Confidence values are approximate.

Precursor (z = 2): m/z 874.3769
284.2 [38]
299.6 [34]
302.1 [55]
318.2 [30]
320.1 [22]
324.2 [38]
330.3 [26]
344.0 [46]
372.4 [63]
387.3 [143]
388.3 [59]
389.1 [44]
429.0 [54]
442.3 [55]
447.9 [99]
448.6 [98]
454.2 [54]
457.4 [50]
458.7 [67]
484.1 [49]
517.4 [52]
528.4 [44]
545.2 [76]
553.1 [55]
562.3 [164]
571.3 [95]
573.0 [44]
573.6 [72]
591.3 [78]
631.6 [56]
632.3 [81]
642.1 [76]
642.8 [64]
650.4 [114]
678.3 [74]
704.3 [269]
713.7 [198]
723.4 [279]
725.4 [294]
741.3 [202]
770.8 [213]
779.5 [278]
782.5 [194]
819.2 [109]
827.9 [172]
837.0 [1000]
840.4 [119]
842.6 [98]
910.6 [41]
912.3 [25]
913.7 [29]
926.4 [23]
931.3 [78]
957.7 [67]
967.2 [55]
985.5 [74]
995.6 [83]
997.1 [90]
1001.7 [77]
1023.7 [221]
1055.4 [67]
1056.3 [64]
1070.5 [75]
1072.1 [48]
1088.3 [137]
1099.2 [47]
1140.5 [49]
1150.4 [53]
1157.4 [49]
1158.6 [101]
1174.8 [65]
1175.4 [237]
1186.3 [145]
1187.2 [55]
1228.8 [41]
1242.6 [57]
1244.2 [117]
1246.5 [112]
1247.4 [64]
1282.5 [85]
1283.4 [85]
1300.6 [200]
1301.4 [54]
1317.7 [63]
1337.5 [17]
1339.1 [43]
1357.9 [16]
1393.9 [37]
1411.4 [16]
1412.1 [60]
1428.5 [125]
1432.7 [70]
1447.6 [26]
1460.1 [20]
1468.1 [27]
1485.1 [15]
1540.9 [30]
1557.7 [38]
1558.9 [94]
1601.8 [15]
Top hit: LAMDAASSEFYNKEDG - confident
Modified residues: none; Molecular formula: C74H110N18O29S; Precursor mass error: -0.8 ppm; Matched intensity: 40%; Organism: Bacillus subtilis; Precursor neutral mass: 1746.739 Da; Termini: one end was not made by the enzyme
What each peak is:
m/z 837.0: b15++
m/z 725.4: y6
m/z 779.5: b14++
m/z 1175.4: y10
m/z 1300.6: b12
m/z 782.5: y14++
m/z 562.3: y5
m/z 1186.3: b11
m/z 1088.3: y9
m/z 1428.5: b13
m/z 650.4: y12-H2O++
m/z 1246.5: y11
m/z 1283.4: b12-NH3
m/z 1282.5: b12-H2O
m/z 632.3: a7
m/z 642.1: b7-H2O
m/z 1070.5: y9-H2O
m/z 1247.4: y11 13C
m/z 1187.2: b11 13C
m/z 302.1: y3-H2O
m/z 484.1: b5-H2O
m/z 1157.4: y10-H2O
m/z 1557.7: b14
m/z 320.1: y3
m/z 1411.4: b13-NH3

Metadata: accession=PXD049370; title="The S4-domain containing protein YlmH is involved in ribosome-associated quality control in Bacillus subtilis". Taxonomy: Bacillus subtilis subsp. subtilis str. 168. The study looks for new ribosome rescue factors in Bacillus subtilis and identifies YlmH as a ribosome-associated quality control factor. Proteomics of anti-FLAG pull-downs (YlmH-FLAG, other tagged proteins and an untagged control) confirmed that YlmH co-purifies with 50S ribosomal subunit proteins. Sample conditions: strain: 168; material: cells; medium: LB; extract: anti-FLAG affinity pull-down, in-gel tryptic digest. Peptides were generated by digestion with trypsin. The peptides were measured on Q Exactive Plus. MS2 resolution: low (0.5 m/z tolerance).